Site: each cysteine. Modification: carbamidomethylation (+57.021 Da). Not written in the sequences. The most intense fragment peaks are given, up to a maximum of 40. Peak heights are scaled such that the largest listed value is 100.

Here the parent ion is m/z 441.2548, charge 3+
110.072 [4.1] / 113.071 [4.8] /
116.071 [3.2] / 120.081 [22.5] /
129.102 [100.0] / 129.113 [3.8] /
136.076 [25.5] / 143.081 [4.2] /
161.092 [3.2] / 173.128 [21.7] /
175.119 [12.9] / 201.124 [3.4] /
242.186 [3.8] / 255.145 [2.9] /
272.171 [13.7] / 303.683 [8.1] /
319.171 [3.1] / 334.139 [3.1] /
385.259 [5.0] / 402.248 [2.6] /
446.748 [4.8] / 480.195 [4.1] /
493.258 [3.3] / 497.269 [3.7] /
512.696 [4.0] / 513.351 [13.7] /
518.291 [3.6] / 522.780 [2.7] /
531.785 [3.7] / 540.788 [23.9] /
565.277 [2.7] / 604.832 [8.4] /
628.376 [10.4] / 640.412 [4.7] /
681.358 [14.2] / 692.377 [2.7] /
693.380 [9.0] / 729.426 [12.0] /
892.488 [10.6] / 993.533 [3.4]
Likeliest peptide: LKSTYTDKLPR
Conf.: secure, 99%
Other candidates: none
Modifications: none; Calculated monoisotopic mass: 1320.7402 Da; Mass error: +1.8 ppm; Bonds covered: 10 of 10; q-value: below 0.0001; Order not shown by the fragments: none
Peak annotations:
imm(R): 129.113
imm(Y): 136.076
y1: 175.119
b2: 242.186
y2-NH3: 255.145
y2: 272.171
y3: 385.259
y7++: 446.748
y8++: 497.269
y4: 513.351
y9-H2O++: 531.785
y9++: 540.788
y10++: 604.832
y5: 628.376
y6: 729.426
y7: 892.488
y8: 993.533

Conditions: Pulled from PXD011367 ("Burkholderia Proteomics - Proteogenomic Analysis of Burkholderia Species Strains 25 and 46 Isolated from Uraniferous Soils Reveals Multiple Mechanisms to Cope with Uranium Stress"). The sample was sourced from Burkholderia sp. H5.7(2011). Experimental condition: strain: SRS-46; genome: SAMN08567954; material: cells; treatment: untreated (no uranium); dose: 0 µM uranium; time: 1 day; medium: 4 M medium with 0.04% yeast extract. Digest: trypsin. Spectrometer: Q Exactive.